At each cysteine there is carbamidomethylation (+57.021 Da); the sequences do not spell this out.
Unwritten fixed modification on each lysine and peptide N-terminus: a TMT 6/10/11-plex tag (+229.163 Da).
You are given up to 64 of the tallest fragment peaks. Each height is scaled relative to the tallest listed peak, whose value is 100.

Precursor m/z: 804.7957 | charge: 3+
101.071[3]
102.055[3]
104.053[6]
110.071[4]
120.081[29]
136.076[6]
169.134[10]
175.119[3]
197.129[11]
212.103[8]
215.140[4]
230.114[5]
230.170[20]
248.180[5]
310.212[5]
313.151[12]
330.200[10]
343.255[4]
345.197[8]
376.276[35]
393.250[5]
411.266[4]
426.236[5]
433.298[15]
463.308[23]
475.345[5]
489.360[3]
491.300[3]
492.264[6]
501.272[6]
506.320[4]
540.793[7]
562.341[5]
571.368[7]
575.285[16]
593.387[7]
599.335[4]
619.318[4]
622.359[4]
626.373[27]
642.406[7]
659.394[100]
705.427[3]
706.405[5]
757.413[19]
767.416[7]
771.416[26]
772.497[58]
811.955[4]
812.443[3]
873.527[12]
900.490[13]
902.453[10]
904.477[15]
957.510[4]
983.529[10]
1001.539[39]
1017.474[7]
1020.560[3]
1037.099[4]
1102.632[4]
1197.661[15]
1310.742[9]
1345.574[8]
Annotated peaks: imm. Q = 101.071, imm. E = 102.055, cleaved tag = 230.170, PVL internal = 310.212, y4++ = 330.200, b1+ = 345.197, y1+ = 376.276, y2+ = 433.298, y3+ = 562.341, b3+ = 571.368, b4+ = 642.406, y4+ = 659.394, y6+ = 873.527, b6+ = 900.490, b7-H2O+ = 983.529, b7+ = 1001.539, y8+ = 1102.632, b9+ = 1197.661, b10+ = 1310.742
Matches:
1. DIIAEETPVLTQTLPEGK, probability 99%
Mods: only the fixed ones
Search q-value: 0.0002
From protein: A-kinase anchor protein 12 (Akap12, Q5QD51)
Residues: 920-937
Organism: Rattus norvegicus
Order taken from the database: P8-V9, T11-Q12, T13-L14

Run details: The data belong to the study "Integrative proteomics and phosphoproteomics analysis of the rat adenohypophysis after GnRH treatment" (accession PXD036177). Species sampled: Rattus norvegicus. Sample conditions: material: adenohypophysis; multiplexed conditions: negative control and GnRH (gonadorelin) treated. Digestion of the proteins employed trypsin. The spectra come from Q Exactive HF, and fragmentation was by HCD.